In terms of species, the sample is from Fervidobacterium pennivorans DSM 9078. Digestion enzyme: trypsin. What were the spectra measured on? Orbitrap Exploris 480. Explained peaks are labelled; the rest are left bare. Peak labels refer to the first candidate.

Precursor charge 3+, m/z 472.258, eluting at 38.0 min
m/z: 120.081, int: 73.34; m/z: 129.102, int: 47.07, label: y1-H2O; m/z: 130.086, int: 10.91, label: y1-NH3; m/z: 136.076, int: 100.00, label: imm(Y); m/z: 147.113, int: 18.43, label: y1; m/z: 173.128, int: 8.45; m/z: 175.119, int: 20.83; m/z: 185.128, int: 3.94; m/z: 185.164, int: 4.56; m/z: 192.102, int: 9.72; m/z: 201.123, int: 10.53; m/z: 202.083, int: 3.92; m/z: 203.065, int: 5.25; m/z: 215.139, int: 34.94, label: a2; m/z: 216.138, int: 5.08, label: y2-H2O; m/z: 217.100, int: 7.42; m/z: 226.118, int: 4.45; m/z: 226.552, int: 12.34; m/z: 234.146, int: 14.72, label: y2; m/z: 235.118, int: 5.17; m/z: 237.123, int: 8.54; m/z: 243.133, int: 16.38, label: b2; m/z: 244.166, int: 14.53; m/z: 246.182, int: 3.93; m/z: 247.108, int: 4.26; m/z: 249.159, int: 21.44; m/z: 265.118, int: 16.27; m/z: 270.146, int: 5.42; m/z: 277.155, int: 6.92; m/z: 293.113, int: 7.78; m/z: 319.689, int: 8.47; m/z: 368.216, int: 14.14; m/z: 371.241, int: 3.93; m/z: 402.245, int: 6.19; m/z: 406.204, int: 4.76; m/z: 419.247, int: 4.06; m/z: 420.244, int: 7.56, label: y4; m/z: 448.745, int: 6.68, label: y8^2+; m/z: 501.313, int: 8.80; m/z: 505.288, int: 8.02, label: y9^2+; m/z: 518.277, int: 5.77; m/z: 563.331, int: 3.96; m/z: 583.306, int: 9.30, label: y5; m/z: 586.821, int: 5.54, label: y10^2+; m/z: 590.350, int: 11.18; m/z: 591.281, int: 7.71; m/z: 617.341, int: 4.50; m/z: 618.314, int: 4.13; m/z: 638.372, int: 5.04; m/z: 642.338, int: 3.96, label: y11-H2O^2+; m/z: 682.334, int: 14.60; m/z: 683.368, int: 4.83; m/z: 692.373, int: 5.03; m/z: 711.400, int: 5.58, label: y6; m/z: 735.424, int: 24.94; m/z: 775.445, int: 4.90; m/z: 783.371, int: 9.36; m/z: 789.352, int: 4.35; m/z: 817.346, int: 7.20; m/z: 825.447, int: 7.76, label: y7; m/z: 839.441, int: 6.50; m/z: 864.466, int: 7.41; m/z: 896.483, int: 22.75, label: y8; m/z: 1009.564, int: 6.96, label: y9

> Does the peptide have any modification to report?
No, none.

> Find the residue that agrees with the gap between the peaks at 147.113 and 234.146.
Between the peaks lies a gap of 87.033, matching serine (S), for which the residue mass is 87.032.

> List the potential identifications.
LEYLANKYSVSK (very strong, 99%)
Likely co-fragmented peptide: FNSSIEPHVINR, 3+, precursor 471.58. Ions: y1 175.119, y3 402.245, y4 501.313, y5 638.372, y6 735.424, y7 864.466